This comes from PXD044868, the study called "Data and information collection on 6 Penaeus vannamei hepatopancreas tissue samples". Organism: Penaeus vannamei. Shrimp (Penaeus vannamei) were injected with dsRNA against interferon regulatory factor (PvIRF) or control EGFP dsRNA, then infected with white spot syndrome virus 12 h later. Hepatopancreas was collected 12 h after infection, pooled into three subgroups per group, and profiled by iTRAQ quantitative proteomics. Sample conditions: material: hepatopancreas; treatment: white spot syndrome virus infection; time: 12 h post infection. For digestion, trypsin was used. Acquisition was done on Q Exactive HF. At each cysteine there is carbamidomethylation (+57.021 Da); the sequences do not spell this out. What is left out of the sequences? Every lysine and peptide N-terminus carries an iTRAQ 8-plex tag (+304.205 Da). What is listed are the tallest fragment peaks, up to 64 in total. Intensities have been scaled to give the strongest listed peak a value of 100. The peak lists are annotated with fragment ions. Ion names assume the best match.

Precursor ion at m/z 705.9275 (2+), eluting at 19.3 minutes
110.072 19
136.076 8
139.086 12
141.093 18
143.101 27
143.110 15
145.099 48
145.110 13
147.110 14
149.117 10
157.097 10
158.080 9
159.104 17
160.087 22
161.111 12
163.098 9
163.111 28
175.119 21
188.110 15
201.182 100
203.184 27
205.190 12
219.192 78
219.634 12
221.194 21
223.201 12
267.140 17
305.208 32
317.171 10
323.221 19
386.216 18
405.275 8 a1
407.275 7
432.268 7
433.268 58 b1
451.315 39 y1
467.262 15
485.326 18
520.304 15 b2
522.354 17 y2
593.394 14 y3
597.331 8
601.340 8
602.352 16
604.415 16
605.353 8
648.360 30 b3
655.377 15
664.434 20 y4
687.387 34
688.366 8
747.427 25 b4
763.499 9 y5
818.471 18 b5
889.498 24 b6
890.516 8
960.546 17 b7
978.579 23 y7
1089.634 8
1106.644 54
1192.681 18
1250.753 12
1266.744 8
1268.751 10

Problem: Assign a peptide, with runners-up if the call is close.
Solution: QSQVAAAK
How sure: near certain
Close rivals: none in contention

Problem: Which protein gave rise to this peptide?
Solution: ALG-2 interacting protein x (C7M84_005137, A0A3R7PT21), residues 130 to 137.

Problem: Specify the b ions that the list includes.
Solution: b1, b2, b3, b4, b5, b6 and b7.

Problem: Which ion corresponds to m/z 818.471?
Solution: mz=818.471; ion=b5; description=the first 5 residues (QSQVA), charge 1+